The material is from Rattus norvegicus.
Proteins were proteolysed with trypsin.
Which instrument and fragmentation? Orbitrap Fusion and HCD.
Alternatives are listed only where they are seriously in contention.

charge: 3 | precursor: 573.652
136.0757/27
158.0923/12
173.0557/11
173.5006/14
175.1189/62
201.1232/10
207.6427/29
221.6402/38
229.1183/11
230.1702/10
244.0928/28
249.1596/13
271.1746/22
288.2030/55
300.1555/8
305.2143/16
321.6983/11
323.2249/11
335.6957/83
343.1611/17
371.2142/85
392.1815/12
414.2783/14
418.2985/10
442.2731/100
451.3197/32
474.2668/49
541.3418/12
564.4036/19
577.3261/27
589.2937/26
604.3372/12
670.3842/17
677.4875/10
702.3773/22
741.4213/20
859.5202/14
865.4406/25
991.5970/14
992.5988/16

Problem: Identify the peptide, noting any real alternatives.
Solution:
#1 [TMTpro]-HVEAIYIDIADR (prob. 99%)

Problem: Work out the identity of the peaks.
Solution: 442.27: b1; 371.21: b4 2+; 335.70: b3 2+; 175.12: y1; 474.27: y4; 221.64: b1 2+; 136.08: imm Y; 589.29: y5; 865.44: y7; 271.17: b2 2+; 702.38: y6; 741.42: b4; 670.38: b3; 305.21: intact tag; 414.28: a1; 541.34: b2; 392.18: YID internal; 158.09: y1-NH3; 229.12: VE internal; 201.12: VE-CO internal; 300.16: VEA internal

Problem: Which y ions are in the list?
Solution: y1, y4, y5, y6 and y7.

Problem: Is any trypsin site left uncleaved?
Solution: None were missed.

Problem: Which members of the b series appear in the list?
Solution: b1, b2, b3 and b4.